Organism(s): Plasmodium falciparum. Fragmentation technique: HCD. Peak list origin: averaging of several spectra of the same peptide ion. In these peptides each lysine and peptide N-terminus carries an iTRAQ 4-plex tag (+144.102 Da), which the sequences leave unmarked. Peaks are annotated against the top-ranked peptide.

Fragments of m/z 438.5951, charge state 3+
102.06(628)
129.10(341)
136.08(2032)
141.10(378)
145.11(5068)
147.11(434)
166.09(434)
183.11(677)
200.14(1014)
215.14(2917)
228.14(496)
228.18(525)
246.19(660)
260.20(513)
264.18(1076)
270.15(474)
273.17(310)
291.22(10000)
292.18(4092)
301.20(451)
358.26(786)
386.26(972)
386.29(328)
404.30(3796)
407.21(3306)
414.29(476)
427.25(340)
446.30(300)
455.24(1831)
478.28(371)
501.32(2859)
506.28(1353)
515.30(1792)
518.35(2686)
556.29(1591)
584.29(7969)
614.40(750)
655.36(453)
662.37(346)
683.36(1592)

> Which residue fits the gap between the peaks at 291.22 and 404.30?
Subtraction gives 113.08, which matches the residue mass of leucine or isoleucine (L/I) (113.08).

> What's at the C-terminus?
Lysine, i.e. K.

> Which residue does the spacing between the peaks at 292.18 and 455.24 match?
Gap 163.06: tyrosine (Y), residue mass 163.06.

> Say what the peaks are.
{"291.22": "y1", "404.30": "y2", "518.35": "y3", "292.18": "b1", "455.24": "b2", "584.29": "b3", "683.36": "b4", "386.29": "y2-H2O", "501.32": "y3-NH3", "614.40": "y4-NH3", "264.18": "a1", "427.25": "a2", "556.29": "a3", "655.36": "a4", "200.14": "int. LN-CO", "228.14": "int. LN", "102.06": "imm. E", "136.08": "imm. Y", "145.11": "tag ion"}

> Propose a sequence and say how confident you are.
FYEVLNLK
Probability correct: 99%
Lower-ranked matches: none